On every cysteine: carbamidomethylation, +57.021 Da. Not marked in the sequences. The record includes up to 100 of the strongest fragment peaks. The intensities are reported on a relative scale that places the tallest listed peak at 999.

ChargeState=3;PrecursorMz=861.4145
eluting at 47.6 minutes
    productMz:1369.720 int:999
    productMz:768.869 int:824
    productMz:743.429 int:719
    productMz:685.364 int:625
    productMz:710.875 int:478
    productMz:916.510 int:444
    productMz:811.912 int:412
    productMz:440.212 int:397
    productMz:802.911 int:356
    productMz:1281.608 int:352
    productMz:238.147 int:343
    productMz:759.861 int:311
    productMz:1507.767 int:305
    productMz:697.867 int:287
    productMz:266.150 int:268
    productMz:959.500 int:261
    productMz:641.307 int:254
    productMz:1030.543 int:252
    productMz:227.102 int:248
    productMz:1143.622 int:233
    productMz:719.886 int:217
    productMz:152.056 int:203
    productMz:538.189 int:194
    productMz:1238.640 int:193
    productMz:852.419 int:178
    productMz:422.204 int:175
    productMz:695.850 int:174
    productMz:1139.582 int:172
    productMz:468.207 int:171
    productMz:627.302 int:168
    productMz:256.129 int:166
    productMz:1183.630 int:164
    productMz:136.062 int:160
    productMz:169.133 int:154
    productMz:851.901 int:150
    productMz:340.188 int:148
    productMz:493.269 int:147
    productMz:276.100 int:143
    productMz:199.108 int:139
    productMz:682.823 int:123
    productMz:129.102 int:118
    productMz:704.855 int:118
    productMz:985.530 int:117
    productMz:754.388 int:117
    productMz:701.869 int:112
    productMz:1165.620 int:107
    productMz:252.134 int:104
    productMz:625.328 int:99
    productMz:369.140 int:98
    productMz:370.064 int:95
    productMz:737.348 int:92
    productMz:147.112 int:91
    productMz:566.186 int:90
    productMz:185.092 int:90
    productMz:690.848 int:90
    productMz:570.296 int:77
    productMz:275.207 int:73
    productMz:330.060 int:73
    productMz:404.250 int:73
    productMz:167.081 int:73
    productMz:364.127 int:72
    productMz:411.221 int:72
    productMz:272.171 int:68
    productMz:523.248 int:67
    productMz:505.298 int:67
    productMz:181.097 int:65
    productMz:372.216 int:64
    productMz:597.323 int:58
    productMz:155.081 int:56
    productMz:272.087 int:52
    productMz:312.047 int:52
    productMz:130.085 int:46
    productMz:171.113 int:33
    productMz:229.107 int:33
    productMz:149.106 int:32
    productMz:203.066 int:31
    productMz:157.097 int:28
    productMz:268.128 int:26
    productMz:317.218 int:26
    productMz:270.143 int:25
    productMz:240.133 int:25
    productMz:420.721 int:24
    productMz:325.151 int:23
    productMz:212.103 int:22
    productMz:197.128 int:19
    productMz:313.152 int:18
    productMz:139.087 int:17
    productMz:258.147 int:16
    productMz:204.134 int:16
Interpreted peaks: 147.112: y(1), 1507.767: y(16), 754.388: y(16)++, 155.081: b(2), 252.134: b(3), 129.102: y(1)-H2O, 130.085: y(1)-NH3
Leading candidate: GPPGS[Phospho]PGLQGFPGITPPSNISGAPGDK (0.60)
Observed mass: 2581.222 Da

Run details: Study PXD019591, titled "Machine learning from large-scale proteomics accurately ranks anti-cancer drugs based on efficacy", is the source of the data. Sample: Homo sapiens. Sample conditions: material: cancer cell line. Cleavage enzyme: trypsin. Spectra were acquired on Q Exactive Plus.